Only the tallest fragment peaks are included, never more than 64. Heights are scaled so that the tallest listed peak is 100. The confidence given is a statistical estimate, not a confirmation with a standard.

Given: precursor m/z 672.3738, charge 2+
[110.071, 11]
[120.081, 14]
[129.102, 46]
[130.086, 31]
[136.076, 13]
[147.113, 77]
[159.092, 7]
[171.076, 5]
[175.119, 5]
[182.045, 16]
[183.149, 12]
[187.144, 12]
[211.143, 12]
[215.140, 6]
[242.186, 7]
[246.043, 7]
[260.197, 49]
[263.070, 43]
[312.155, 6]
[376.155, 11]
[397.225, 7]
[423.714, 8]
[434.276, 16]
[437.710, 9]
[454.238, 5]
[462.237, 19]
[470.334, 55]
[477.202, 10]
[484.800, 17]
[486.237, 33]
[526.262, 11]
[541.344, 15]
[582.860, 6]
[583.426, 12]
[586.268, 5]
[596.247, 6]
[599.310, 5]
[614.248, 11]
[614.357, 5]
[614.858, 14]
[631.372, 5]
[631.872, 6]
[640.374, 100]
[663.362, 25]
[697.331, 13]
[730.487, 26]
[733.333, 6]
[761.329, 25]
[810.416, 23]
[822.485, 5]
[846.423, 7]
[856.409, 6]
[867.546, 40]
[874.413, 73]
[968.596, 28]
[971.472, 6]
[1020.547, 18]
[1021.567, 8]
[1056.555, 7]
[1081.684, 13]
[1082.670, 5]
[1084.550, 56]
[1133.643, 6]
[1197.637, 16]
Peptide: DM(+15.99)LTHFLPIIK
Estimated probability: 99%
Could also be: none close
Formula: C63H102N14O16S | Theoretical neutral mass: 1342.7319 Da | Precursor error: +0.9 ppm | Matched intensity: 86% | Precursor neutral mass: 1342.733 Da | Order taken from the database: none
Labelled peaks:
precursor-CH4SO++	640.374
y1	147.113
b7	874.413
b9	1084.550
y4	470.334
y2	260.197
y1-H2O	129.102
b2	263.070
y7	867.546
b8++	486.237
y1-NH3	130.086
y8	968.596
y6	730.487
precursor-H2O++	663.362
b6	761.329
b7-CH4SO	810.416
b9-CH4SO	1020.547
y8++	484.800
b10	1197.637
y7++	434.276
y9++	541.344
imm F	120.081
y10++	614.858
b6-CH4SO	697.331
y9	1081.684
internal-LT-CO	187.144
internal-LP-CO	183.149
internal-LP	211.143
imm H	110.071
b3	376.155
b4	477.202
b7++	437.710
a7	846.423
y2-H2O	242.186
a9	1056.555
b3-CH4SO	312.155
b8	971.472
b7-H2O	856.409
b10-CH4SO	1133.643
b5-H2O	596.247
y10-CH4SO++	582.860
a6	733.333
internal-LT	215.140

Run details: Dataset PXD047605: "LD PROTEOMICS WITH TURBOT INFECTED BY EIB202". The sample was obtained from Scophthalmus maximus. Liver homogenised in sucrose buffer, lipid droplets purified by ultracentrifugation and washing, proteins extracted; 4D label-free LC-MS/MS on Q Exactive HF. Sample conditions: material: liver lipid droplets; time: 48 hours post-injection; treatment: PBS injection (control). The digesting enzyme was trypsin. Fragment spectra were generated by HCD and measured on Q Exactive HF.